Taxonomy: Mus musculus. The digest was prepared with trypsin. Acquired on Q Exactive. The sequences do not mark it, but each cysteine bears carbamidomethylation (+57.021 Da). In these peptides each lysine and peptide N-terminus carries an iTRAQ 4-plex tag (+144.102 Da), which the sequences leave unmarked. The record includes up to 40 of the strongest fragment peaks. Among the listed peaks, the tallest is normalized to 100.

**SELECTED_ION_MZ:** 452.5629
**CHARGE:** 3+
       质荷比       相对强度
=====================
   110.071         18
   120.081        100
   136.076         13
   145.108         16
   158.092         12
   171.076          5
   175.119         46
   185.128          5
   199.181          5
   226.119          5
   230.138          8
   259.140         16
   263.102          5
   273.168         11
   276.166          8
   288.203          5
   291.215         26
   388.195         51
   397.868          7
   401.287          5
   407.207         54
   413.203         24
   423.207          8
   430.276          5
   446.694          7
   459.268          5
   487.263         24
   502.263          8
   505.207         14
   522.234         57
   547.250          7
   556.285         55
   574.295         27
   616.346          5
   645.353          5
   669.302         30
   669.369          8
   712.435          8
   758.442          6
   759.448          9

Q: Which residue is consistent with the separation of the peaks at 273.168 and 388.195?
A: The gap comes to 115.027. The residue that fits is aspartate (D), residue mass 115.027.

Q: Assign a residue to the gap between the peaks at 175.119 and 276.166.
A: It works out to 101.047, which fits threonine (T) (residue mass 101.048).

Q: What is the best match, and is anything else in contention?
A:
1. QDVSIFN[+0.9840]MTR [99%]

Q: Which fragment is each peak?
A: 175.119 y1 | 276.166 y2 | 407.207 y3 | 522.234 y4 | 669.302 y5 | 273.168 b1 | 388.195 b2 | 487.263 b3 | 574.295 b4 | 158.092 y1-17 | 259.140 y2-17 | 505.207 y4-17 | 556.285 b4-18 | 669.369 b5-18 | 459.268 a3 | 263.102 int(FN[+0.9840]) | 120.081 imm(F) | 145.108 intact tag

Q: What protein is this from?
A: Fructose-bisphosphate aldolase (Aldoart1, A6ZI46), residues 6 to 15.